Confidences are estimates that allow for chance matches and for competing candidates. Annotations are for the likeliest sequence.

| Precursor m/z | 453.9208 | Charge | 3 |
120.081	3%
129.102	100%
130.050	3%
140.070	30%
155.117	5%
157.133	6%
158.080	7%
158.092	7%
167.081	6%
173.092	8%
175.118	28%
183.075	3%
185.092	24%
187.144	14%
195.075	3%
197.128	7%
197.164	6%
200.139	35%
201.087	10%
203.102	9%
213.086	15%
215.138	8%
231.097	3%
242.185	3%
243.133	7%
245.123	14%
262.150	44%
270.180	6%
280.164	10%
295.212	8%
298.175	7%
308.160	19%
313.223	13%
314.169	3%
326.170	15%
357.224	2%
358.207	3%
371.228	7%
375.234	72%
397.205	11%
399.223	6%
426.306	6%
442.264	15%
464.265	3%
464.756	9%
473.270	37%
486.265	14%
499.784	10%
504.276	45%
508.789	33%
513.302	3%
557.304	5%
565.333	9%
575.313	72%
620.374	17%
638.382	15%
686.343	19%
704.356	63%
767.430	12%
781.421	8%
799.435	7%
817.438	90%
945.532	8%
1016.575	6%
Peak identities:
  175.118 y1 +R
  262.150 y2 +S
  375.234 y3 +L
  504.276 y4 +E
  575.313 y5 +A
  704.356 y6 +E
  817.438 y7 +L
  945.532 y8 +K
  473.270 y8^2
  1016.575 y9 +A
  508.789 y9^2
  565.333 y10^2 +I
  231.097 b2 +ET
  158.092 y1-NH3
  245.123 y2-NH3
  357.224 y3-H2O
  358.207 y3-NH3
  486.265 y4-H2O
  557.304 y5-H2O
  686.343 y6-H2O
  799.435 y7-H2O
  464.265 y8-H2O^2
  464.756 y8-NH3^2
  499.784 y9-H2O^2
  213.086 b2-H2O
  326.170 b3-H2O
  397.205 b4-H2O
  638.382 b6-H2O
  767.430 b7-H2O
  203.102 a2
  173.092 EA-CO internal
  183.075 EA-H2O internal
  187.144 TI-CO internal
  197.128 TI-H2O internal
  200.139 AK internal
  201.087 EA internal
  215.138 TI internal
  242.185 KL internal
  243.133 LE internal
  313.223 IAK internal
  314.169 LEA internal
  371.228 KLE internal
  426.306 IAKL internal
  442.264 AKLE internal
Possible sequences:
  ETIAKLEAELSR	confident, 99%
Calculated monoisotopic mass: 1358.7405 Da
Precursor mass error: +0.0 ppm
Matched intensity: 75%
Source protein: Kinesin heavy chain isoform 5A (KIF5A, Q12840)
Location: 358-369
Precursor neutral mass: 1358.741 Da
Residues the ladder does not order: E1-T2

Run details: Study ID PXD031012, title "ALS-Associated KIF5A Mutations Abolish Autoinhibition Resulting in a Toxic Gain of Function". Sample species: Homo sapiens. The sample: strain: SK-N-AS; material: cell lysate; treatment: anti-V5 immunoprecipitation; time: 24 h after transfection; extract: V5 immunoprecipitate eluate; method: nanoLC C18, positive mode, DDA, Q Exactive. The peptides come from proteins digested with trypsin.